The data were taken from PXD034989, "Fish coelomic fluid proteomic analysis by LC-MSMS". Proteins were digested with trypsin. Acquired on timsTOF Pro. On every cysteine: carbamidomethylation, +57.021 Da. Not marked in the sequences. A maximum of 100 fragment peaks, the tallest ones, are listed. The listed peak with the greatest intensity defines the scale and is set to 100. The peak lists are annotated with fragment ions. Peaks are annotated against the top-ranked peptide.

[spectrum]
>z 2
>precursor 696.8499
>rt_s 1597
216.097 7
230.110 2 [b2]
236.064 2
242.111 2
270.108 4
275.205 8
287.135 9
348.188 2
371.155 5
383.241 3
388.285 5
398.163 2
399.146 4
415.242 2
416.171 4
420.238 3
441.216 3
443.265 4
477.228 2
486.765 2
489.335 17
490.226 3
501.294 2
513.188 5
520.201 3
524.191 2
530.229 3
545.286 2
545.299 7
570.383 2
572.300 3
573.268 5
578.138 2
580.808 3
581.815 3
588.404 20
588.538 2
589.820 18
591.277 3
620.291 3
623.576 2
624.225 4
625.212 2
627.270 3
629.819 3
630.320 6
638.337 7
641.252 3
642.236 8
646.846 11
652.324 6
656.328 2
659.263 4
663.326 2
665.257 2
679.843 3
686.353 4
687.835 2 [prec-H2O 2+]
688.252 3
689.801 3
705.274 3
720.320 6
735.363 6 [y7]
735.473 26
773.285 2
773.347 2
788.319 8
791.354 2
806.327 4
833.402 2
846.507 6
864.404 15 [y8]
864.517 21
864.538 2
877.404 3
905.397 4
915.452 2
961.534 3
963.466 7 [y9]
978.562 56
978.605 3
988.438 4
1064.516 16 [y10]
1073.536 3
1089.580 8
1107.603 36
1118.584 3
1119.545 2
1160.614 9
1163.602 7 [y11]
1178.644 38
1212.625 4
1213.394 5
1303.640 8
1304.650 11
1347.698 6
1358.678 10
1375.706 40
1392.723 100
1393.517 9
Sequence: TQVTVEESGSSLR (90%)
Chemical formula: C56H97N17O24
Matched intensity: 7%
Bond coverage: 5 of 12
Precursor neutral mass: 1391.685 Da
Stretches of unproven order: T1-Q2, E7-R13
Likely also present: TNAENEFVTIKK (2+, m/z 697.37): b2 216.097, y2 275.205, b3 287.135, y4 489.335, y5 588.404, b6 659.263, y6 735.473, b7 806.327, y7 864.517, b8 905.397, y8 978.562, y9 1107.603, y10 1178.644